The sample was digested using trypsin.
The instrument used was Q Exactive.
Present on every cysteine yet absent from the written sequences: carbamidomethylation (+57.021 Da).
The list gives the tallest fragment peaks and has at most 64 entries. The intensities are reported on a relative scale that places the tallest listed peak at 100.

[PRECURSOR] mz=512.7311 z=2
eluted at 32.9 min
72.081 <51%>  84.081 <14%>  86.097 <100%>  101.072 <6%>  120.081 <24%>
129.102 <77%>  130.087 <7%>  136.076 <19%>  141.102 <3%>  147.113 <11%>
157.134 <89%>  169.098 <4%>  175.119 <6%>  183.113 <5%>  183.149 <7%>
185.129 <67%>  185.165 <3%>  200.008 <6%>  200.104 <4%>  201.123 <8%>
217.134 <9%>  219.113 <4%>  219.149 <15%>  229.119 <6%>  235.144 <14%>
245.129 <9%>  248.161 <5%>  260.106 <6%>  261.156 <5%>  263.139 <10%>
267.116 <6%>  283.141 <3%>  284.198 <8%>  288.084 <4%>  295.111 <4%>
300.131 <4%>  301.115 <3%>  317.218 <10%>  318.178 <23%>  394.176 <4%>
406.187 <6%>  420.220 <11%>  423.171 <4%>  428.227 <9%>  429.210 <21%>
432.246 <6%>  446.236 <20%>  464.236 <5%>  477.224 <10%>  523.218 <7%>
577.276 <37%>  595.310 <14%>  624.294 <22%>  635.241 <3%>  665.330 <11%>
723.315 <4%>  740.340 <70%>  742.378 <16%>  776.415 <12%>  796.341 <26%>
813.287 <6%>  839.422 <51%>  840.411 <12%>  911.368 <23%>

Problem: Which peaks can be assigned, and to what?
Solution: 175.12: y1 | 406.19: y3 | 477.22: y4 | 624.29: y5 | 796.34: y7 | 911.37: y8 | 229.12: b2 | 201.12: a2 | 288.08: internal DGD | 86.10: immonium L/I | 120.08: immonium F

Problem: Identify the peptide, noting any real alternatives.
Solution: IDGDFAACR - 99%
Probably mixed in: ALVYMQGNK (2+, m/z 512.27): 147.11: y1 | 185.13: b2 | 261.16: y2 | 284.20: b3 | 318.18: y3 | 446.24: y4 | 577.28: y5 | 740.34: y6